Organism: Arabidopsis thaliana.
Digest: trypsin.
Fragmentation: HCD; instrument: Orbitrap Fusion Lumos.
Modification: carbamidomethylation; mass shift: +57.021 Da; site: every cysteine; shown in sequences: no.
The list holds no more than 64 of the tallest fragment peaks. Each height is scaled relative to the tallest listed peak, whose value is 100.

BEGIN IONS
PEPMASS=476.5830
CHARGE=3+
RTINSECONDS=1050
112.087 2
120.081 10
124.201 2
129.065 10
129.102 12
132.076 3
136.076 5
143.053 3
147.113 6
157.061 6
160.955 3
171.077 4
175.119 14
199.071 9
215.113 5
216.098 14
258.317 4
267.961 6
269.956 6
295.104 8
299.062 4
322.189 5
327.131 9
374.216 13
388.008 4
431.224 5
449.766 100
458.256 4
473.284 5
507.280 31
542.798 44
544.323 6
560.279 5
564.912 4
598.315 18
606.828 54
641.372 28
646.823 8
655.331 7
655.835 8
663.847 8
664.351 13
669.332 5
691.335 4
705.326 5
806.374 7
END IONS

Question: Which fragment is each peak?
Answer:
175.119 y1
374.216 y4
473.284 y5
544.323 y6
641.372 y7
449.766 y9(2+)
507.280 y10(2+)
542.798 y11(2+)
606.828 y12(2+)
663.847 y13(2+)
216.098 b2
215.113 y2-NH3
598.315 y12-NH3(2+)
655.331 y13-NH3(2+)
199.071 b2-NH3
327.131 b3-NH3
129.065 AG internal
112.087 R-NH3 immonium
655.835 y13-NH3(2+) iso1
664.351 y13(2+) iso1

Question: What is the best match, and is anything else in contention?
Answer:
#1 TNQADTRPAVAAGR [0.99]

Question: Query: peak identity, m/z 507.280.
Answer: Peak at m/z 507.280, assigned y10(2+): the last 10 residues (DTRPAVAAGR), charge 2+.

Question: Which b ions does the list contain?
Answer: b2.

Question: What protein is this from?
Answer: Transcription initiation factor TFIID subunit 15 (TAF15, Q9AST1), residues 286 to 299 (not unique: other genes encoding it, 2).